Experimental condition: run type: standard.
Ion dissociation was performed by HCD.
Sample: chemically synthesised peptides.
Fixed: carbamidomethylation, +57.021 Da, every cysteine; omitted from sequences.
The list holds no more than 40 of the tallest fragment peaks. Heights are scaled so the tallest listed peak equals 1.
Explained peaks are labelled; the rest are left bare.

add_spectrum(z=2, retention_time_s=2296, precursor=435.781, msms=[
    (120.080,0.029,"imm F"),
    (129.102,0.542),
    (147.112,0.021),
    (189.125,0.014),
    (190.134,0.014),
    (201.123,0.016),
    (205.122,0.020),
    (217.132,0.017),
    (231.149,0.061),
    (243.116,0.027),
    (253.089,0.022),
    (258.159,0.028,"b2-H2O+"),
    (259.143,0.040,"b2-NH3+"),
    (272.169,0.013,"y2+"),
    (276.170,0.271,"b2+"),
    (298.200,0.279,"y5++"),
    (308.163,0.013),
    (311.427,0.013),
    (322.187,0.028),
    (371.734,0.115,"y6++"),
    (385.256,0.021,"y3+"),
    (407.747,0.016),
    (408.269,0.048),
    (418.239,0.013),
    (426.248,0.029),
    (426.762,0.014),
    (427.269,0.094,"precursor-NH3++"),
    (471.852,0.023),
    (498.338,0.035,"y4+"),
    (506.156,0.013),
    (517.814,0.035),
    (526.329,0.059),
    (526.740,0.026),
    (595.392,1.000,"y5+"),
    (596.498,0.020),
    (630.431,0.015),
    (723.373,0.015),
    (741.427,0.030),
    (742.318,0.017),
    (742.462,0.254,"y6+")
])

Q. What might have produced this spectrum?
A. KFPLLPR (high)

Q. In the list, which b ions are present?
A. b2.

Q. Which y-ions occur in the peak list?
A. y2, y3, y4, y5 and y6.